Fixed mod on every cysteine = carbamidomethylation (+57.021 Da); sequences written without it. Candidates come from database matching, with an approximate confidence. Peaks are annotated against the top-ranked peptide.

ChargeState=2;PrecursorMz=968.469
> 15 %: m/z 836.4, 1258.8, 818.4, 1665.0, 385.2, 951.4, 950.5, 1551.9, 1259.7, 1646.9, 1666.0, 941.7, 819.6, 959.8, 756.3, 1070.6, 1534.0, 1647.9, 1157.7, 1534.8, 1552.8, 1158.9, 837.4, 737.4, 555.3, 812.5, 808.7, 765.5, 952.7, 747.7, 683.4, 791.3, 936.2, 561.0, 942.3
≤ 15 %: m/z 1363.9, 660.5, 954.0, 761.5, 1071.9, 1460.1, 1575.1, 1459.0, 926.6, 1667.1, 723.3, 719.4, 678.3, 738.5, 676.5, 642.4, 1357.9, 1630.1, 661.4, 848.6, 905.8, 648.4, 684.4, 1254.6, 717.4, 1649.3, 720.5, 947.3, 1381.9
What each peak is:
385.2 → y3
683.4 → y6
812.5 → y7
941.7 → y8
1070.6 → y9
1157.7 → y10
1258.8 → y11
1357.9 → y12
1459.0 → y13
678.3 → b7
1551.9 → b15
1665.0 → b16
660.5 → b7-H2O
761.5 → b8-H2O
1646.9 → b16-H2O
959.8 → prec-H2O²⁺
684.4 → y6 M+1
1259.7 → y11 M+1
1460.1 → y13 M+1
1552.8 → b15 M+1
1666.0 → b16 M+1
Candidate peptides:
  GTGFDTVTSEEEQGIIPR - very strong, 99%
Modified residues: none | Backbone bonds with an ion: 10 of 17 | Species: Mus musculus | Observed mass: 1934.923 Da | Peptide ends: one end was not made by the enzyme | Order not shown by the fragments: G1-D5, Q13-I15, P17-R18

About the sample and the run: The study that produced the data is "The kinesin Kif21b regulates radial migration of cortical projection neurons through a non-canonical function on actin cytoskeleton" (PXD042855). In terms of species, the sample is from Mus musculus. Conditions of this sample: material: brain cortex; time: embryonic day 18. The digestion used trypsin. Peptides were fragmented with CID and the spectra were recorded on Orbitrap Exploris 480. The fragment scans are low resolution (about ±0.5 m/z).